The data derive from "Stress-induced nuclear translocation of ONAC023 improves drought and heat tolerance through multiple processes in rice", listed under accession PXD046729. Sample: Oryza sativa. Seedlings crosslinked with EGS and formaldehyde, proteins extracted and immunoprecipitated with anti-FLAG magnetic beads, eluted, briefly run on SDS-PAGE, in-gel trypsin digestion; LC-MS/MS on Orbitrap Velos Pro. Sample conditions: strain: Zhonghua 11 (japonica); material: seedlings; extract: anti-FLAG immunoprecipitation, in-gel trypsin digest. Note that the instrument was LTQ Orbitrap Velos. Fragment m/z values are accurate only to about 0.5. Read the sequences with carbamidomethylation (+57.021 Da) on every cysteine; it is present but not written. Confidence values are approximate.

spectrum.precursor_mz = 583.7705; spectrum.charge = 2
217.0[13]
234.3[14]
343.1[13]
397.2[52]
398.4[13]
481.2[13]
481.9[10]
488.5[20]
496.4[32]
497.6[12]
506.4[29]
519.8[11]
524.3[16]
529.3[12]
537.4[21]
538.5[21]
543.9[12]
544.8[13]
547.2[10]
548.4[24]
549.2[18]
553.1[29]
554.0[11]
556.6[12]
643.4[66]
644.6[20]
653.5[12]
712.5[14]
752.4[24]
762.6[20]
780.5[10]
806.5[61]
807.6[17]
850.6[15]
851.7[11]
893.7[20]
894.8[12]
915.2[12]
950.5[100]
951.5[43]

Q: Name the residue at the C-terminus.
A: Residue: arginine (R).

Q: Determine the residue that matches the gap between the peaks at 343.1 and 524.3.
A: Spacing 181.2 -> threonine (T) with phosphorylation, residue mass 181.0.

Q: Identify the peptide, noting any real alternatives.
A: WRT[+79.9663]FHPSR (prob. 95%)

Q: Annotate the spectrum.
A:
343.1,b(2)
496.4,y(4)
497.6,y(4) isotope
524.3,b(3)
643.4,y(5)
644.6,y(5) isotope

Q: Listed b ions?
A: b2 and b3.

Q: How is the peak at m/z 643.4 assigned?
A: The ion y(5) gives the peak at m/z 643.4; it corresponds to the last 5 residues (FHPSR), charge 1+.

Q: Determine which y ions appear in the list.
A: y4 and y5.